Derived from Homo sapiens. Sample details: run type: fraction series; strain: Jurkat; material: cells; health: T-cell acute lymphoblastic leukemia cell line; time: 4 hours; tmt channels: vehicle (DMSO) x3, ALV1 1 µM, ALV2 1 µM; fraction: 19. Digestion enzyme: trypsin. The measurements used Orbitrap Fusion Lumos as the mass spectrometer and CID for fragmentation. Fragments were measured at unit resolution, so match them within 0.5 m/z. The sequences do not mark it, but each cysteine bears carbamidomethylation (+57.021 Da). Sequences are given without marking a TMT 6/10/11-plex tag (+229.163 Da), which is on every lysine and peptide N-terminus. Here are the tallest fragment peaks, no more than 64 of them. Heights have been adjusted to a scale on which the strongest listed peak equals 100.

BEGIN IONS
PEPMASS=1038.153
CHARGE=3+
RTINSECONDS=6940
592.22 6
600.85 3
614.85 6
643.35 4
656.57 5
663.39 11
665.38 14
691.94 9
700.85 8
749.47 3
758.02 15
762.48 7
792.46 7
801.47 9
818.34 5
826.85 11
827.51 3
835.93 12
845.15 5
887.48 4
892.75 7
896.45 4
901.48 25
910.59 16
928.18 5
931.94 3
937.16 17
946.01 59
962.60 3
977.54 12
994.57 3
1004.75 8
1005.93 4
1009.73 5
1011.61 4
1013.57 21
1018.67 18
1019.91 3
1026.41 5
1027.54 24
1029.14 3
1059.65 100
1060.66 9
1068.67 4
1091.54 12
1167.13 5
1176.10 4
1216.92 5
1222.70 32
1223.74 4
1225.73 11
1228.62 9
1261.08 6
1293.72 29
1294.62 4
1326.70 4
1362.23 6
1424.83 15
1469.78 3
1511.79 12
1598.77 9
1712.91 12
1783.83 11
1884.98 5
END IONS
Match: TMNNSAENHTANSSMAYPSLVAMASQR
P(correct): 99%
Runners-up: none
Modified residues: only the fixed ones; Elemental formula: C124[13C]4H207N38[15N]O45S3; Calculated monoisotopic mass: 3111.4375 Da; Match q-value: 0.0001; From protein: Immunoglobulin-binding protein 1 (IGBP1, P78318); Location: 129-155; Organism: Homo sapiens; Precursor neutral mass: 3111.437 Da; Order taken from the database: T1-E7, S19-L20, M23-A24, S25-Q26
Marked peaks: 592.22 y5; 614.85 b9^2; 663.39 y6; 665.38 b10^2; 700.85 b11^2; 758.02 b12^2; 762.48 y7; 792.46 b13-H2O^2; 801.47 b13^2; 835.93 b14-H2O^2; 845.15 b14^2; 892.75 y17^2; 901.48 b15-H2O^2; 910.59 b15^2; 937.16 b16-H2O^2; 946.01 b16^2; 962.60 y9; 977.54 b7; 1011.61 y19^2; 1018.67 b17-H2O^2; 1027.54 b17^2; 1059.65 y10; 1060.66 y10 M+1; 1068.67 y20^2; 1091.54 b8; 1167.13 b20-H2O^2; 1176.10 b20^2; 1222.70 y11; 1223.74 y11 M+1; 1225.73 b21^2; 1228.62 b9; 1261.08 b22^2; 1293.72 y12; 1294.62 y12 M+1; 1362.23 b24^2; 1424.83 y13; 1469.78 b26^2; 1511.79 y14; 1598.77 y15; 1712.91 y16; 1783.83 y17; 1884.98 y18